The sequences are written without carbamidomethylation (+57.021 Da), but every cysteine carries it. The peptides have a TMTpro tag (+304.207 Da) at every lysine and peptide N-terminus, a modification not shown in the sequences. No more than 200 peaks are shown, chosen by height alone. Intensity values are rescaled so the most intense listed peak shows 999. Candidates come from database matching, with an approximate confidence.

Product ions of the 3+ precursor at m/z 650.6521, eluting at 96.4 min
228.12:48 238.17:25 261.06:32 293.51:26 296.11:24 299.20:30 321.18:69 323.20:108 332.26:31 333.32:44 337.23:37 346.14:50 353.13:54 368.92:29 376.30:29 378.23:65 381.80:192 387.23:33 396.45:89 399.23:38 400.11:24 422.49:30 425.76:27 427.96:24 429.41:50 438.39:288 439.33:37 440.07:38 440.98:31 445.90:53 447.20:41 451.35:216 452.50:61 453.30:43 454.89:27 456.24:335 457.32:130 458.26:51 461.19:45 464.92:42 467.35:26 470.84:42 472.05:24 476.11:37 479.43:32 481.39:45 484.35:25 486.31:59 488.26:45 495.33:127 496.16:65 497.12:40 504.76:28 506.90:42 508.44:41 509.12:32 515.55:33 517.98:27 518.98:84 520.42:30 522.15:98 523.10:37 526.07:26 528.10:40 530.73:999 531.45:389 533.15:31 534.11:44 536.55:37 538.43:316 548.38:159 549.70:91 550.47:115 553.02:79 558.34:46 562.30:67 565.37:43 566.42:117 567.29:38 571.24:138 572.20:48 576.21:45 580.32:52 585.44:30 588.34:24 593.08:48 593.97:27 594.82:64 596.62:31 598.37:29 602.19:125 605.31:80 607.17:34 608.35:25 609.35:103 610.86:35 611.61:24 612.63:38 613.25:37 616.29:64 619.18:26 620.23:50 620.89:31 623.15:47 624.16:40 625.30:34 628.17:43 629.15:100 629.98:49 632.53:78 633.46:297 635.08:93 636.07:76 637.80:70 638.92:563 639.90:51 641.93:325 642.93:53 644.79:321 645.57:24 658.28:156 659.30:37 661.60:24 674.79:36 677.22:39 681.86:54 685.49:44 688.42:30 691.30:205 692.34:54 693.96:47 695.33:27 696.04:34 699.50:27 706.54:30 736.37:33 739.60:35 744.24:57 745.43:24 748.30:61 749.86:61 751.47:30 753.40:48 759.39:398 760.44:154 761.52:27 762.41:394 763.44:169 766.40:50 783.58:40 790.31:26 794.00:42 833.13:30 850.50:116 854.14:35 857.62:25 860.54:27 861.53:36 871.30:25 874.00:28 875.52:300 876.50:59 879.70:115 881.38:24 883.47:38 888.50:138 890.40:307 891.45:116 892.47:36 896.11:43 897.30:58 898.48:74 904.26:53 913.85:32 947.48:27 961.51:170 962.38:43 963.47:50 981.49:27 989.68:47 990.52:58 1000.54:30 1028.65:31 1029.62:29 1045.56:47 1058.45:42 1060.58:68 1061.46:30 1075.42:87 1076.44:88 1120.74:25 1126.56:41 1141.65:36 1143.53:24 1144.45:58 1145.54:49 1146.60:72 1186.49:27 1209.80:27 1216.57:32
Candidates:
- AADEALNAMTSN[+0.9840]GSHR 95%
Modified residues: deamidation on N12
Theoretical neutral mass: 1948.9233 Da
Precursor error: +5.7 ppm
Share of listed intensity explained: 37%
Observed mass: 1948.934 Da
Order not fixed by the main ion series: A2-D3, S14-H15
Ion assignments:
y3+: 399.23
y4+: 456.24
y5+: 571.24
y6+: 658.28
y7+: 759.39
y8+: 890.40
y10+: 1075.42
y10++: 538.43
b1+: 376.30
b3+: 562.30
b4+: 691.30
b5+: 762.41
b5++: 381.80
b6+: 875.52
b7++: 495.33
b8+: 1060.58
b8++: 530.73
b15++: 888.50
y9+ or a7+: 961.51
prec-H2O+++: 644.79
y4+ M+1: 457.32
y5+ M+1: 572.20
y6+ M+1: 659.30
b4+ M+1: 692.34
y7+ M+1: 760.44
b5+ M+1: 763.44
b6+ M+1: 876.50
y8+ M+1: 891.45
b8+ M+1: 1061.46

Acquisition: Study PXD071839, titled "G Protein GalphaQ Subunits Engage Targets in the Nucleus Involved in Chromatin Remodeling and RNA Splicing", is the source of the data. The sample analysed here came from Homo sapiens. Conditions of this sample: strain: HEK293A; material: cells; extract: streptavidin pulldown of biotinylated proteins; multiplexed conditions: Galphaq(Q209L)-TurboID, Galphaq(wild type)-TurboID, TurboID-CaaX control. Digested with trypsin. Acquisition details: instrument Orbitrap Fusion, fragmentation CID. Fragments were measured at unit resolution, so match them within 0.5 m/z.